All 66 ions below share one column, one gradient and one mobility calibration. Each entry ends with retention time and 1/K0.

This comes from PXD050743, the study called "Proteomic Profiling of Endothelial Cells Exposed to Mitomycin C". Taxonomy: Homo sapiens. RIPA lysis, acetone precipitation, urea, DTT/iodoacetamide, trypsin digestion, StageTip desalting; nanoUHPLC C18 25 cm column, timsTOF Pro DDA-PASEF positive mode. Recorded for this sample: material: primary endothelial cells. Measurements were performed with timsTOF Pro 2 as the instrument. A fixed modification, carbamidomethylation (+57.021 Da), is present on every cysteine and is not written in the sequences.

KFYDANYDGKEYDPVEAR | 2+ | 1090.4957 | 21.8 min | 1.210
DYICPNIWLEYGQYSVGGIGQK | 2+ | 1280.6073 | 58.3 min | 1.342
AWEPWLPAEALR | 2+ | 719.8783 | 55.0 min | 0.998
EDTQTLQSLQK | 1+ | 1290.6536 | 15.0 min | 1.548
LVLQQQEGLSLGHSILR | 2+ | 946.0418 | 41.5 min | 1.227
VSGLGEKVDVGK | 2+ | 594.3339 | 14.2 min | 0.939
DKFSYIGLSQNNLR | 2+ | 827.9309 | 31.8 min | 1.091
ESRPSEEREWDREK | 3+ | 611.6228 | 7.4 min | 0.839
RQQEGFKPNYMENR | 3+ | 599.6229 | 12.0 min | 0.845
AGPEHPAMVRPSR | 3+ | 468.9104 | 8.8 min | 0.803
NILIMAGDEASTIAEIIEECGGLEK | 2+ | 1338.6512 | 63.7 min | 1.337
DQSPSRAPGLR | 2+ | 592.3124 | 8.9 min | 0.917
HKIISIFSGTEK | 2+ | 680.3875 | 22.3 min | 0.995
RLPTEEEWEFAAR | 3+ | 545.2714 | 32.1 min | 0.849
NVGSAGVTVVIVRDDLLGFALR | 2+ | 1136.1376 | 61.1 min | 1.405
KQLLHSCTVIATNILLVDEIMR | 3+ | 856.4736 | 57.4 min | 1.003
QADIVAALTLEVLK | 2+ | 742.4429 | 61.6 min | 1.099
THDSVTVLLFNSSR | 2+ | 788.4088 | 37.8 min | 1.053
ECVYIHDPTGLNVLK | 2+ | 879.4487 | 37.3 min | 1.117
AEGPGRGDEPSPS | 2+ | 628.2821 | 7.5 min | 0.906
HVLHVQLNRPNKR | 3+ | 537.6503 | 9.2 min | 0.822
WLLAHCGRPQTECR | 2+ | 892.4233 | 16.2 min | 1.116
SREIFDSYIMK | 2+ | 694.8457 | 31.9 min | 0.989
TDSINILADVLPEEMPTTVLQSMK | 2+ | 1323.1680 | 62.5 min | 1.443
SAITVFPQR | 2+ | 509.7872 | 26.4 min | 0.839
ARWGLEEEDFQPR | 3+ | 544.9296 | 29.9 min | 0.771
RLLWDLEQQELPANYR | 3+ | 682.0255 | 45.7 min | 0.900
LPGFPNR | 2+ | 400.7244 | 21.2 min | 0.756
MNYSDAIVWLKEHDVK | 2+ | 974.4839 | 45.8 min | 1.273
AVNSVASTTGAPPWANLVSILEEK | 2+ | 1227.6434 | 62.4 min | 1.343
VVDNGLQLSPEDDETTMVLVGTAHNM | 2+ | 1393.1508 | 53.4 min | 1.384
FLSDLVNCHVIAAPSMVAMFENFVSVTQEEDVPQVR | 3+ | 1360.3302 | 63.7 min | 1.282
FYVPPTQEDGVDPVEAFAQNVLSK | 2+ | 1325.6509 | 60.8 min | 1.384
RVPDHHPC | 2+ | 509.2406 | 5.4 min | 0.832
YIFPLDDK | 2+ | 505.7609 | 37.2 min | 0.846
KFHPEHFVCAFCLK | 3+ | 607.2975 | 31.9 min | 0.831
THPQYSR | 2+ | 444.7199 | 5.1 min | 0.784
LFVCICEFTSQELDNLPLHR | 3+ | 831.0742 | 59.2 min | 1.025
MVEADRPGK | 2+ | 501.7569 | 6.8 min | 0.820
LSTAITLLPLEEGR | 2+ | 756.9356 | 53.1 min | 1.016
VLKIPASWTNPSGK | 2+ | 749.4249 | 32.5 min | 1.035
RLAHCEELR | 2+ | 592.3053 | 7.0 min | 0.936
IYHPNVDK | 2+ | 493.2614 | 9.2 min | 0.857
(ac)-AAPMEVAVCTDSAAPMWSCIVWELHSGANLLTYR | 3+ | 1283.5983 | 64.0 min | 1.255
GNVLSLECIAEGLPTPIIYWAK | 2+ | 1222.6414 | 63.0 min | 1.327
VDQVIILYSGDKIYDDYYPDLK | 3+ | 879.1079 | 52.4 min | 1.116
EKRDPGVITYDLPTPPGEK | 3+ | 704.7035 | 30.2 min | 0.877
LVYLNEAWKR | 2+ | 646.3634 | 28.8 min | 0.987
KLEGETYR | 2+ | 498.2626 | 7.2 min | 0.867
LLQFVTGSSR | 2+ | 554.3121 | 30.1 min | 0.882
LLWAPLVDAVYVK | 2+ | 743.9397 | 61.0 min | 1.068
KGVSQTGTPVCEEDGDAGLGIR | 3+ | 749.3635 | 21.8 min | 0.903
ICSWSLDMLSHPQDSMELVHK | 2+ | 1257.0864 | 50.2 min | 1.337
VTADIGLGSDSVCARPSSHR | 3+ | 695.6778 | 19.4 min | 0.933
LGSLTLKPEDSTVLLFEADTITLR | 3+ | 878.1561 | 60.2 min | 1.160
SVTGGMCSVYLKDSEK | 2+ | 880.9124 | 20.6 min | 1.116
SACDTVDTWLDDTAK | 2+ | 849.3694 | 38.1 min | 1.077
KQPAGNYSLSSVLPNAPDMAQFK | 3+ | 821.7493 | 48.2 min | 0.966
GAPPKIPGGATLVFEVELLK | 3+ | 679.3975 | 57.9 min | 1.017
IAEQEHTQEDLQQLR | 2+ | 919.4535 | 16.3 min | 1.128
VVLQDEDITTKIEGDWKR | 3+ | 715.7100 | 36.1 min | 0.965
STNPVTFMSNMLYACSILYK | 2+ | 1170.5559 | 62.4 min | 1.303
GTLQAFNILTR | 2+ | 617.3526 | 46.8 min | 0.942
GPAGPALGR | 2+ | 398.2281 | 10.7 min | 0.744
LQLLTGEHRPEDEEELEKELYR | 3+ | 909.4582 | 35.8 min | 1.060
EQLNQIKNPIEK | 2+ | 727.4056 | 19.6 min | 1.042